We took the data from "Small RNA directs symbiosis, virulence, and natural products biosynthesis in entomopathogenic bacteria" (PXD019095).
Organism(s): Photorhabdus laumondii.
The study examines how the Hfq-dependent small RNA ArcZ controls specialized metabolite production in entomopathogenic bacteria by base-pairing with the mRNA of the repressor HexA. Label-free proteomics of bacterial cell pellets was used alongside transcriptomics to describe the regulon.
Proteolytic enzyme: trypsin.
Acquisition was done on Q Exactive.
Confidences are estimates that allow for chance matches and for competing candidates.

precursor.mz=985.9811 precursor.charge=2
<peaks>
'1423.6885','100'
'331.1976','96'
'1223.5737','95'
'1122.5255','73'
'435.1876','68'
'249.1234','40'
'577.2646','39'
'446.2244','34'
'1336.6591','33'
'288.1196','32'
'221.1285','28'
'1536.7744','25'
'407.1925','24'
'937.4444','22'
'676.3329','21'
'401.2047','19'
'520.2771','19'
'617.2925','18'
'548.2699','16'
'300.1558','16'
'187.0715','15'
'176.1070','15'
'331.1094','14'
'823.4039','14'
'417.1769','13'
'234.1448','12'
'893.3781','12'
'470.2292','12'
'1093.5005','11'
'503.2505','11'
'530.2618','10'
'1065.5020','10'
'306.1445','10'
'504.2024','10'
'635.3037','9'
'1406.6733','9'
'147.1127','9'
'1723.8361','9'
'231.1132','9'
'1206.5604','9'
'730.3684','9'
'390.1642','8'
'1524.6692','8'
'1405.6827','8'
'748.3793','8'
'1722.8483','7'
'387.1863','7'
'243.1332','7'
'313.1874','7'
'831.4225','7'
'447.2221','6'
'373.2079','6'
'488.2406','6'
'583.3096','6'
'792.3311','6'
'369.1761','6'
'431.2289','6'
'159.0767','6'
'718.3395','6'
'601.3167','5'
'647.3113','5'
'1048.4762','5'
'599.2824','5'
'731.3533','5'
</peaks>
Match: FTGEISLTGQNFVMDPSK (very strong, 99%)
Backbone bonds with an ion: 16 of 17
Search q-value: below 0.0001
Protein: Elongation factor Ts (tsf, Q7N8P6)
Location: 225-242
Order not fixed by the main ion series: F1-T2
Interpreted peaks: y(1) at 147.1127, y(2) at 234.1448, y(3) at 331.1976, y(4) at 446.2244, y(5) at 577.2646, y(6) at 676.3329, y(7) at 823.4039, y(8) at 937.4444, y(9) at 1065.5020, y(10) at 1122.5255, y(11) at 1223.5737, y(12) at 1336.6591, y(13) at 1423.6885, y(14) at 1536.7744, y(16) at 1722.8483, b(2) at 249.1234, b(3) at 306.1445, b(4) at 435.1876, b(5) at 548.2699, b(6) at 635.3037, y(3)-H2O at 313.1874, y(9)-NH3 at 1048.4762, y(13)-H2O at 1405.6827, y(13)-NH3 at 1406.6733, b(2)-H2O at 231.1132, b(4)-H2O at 417.1769, b(5)-H2O at 530.2618, b(6)-H2O at 617.2925, b(8)-H2O at 831.4225, a(2) at 221.1285, a(4) at 407.1925, a(5) at 520.2771, int(TG) at 159.0767, int(GE) at 187.0715, int(EI) at 243.1332, int(TGE) at 288.1196, int(GEI) at 300.1558, int(GEIS) at 387.1863, int(TGEI) at 401.2047, y(4) M+1 at 447.2221, y(16) M+1 at 1723.8361